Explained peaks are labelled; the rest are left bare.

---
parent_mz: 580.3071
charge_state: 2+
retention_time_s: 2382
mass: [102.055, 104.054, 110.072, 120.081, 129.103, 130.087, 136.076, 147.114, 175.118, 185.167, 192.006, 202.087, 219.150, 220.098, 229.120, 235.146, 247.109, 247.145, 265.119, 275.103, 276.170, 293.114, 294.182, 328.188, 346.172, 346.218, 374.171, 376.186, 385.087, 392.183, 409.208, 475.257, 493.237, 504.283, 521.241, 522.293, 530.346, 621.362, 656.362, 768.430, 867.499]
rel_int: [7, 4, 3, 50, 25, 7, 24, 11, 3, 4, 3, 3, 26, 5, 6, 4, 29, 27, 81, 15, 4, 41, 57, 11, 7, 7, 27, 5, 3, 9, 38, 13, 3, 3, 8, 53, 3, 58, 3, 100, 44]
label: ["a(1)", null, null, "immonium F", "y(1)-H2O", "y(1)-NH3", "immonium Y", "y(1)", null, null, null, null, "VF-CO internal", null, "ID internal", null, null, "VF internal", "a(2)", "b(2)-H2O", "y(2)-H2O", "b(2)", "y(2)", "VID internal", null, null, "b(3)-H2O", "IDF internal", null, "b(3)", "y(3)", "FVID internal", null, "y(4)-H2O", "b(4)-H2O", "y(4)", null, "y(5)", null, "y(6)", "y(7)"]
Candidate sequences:
1. EYVFVIDFK, 0.99
Modified residues: none | Chemical formula: C58H82N10O15 | Calculated monoisotopic mass: 1158.5961 Da | Precursor error: +3.0 ppm | Intensity explained: 90% | Bonds covered: 7 of 8 | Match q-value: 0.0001 | Observed mass: 1158.600 Da | Order not shown by the fragments: E1-Y2

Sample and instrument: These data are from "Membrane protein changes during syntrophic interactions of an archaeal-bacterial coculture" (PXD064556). The study's record names Nitratidesulfovibrio vulgaris str. Hildenborough and Methanococcus maripaludis S2. Recorded for this sample: treatment: monoculture; material: whole cells; medium: CCMA medium, anaerobic, 37 °C; time: stationary phase. enzyme=trypsin. Acquisition details: instrument Orbitrap Exploris 480, fragmentation HCD.